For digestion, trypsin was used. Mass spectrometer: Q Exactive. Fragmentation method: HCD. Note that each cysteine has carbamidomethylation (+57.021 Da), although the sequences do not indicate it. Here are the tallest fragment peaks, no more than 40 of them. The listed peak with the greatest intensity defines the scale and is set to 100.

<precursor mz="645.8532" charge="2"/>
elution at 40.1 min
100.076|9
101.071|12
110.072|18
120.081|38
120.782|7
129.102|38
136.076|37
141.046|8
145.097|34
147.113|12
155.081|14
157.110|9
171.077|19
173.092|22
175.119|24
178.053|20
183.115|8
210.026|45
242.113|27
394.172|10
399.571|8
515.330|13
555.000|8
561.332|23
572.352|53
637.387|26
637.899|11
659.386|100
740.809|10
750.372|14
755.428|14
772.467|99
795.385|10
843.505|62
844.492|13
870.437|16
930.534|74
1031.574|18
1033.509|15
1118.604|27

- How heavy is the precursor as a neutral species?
  M = (m/z − 1.00728) × 2 = 1289.692 Da.

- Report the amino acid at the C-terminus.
  The residue is arginine (R).

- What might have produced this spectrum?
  {"ATSTSALSGAGVLR": "secure"}

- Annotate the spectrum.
  a2: 145.097
b2-18: 155.081
y1-18: 157.110
b2: 173.092
y1: 175.119
b3-18: 242.113
y5: 515.330
y6: 572.352
y7: 659.386
y8: 772.467
y9: 843.505
y10: 930.534
y11: 1031.574
y12: 1118.604

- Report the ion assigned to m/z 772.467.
  What appears at m/z 772.467 is y8, namely the last 8 residues (LSGAGVLR), charge 1+.